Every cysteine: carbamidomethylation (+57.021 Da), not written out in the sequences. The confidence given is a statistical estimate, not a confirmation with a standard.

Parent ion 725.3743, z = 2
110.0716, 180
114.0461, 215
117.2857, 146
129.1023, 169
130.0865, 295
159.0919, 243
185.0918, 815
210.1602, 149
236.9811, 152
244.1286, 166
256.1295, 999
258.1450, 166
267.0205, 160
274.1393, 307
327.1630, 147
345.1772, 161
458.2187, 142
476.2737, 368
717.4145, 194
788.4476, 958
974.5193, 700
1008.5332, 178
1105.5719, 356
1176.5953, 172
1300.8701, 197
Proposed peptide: TTAAMWALQTVEK [high, 99%]
Chemical formula: C64H104N16O20S | Protein's organism: Homo sapiens | Neutral mass: 1448.734 Da
Ion assignments: {"129.1023": "y(1)-H2O", "130.0865": "y(1)-NH3", "159.0919": "W immonium", "185.0918": "b(2)-H2O", "244.1286": "int TAA", "256.1295": "b(3)-H2O", "258.1450": "y(2)-H2O", "274.1393": "b(3)", "327.1630": "b(4)-H2O", "345.1772": "b(4)", "476.2737": "y(4)", "717.4145": "y(6)", "788.4476": "y(7)", "974.5193": "y(8)", "1105.5719": "y(9)", "1176.5953": "y(10)"}

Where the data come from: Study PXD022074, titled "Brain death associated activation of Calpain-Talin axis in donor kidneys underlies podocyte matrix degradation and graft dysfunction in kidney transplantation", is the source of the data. The sample was obtained from Homo sapiens. Sample conditions: run type: fraction series; material: kidney cortex biopsy, pooled; fraction: gel slice 05. Enzymatic digestion was performed using trypsin. Analysis was carried out on Q Exactive HF.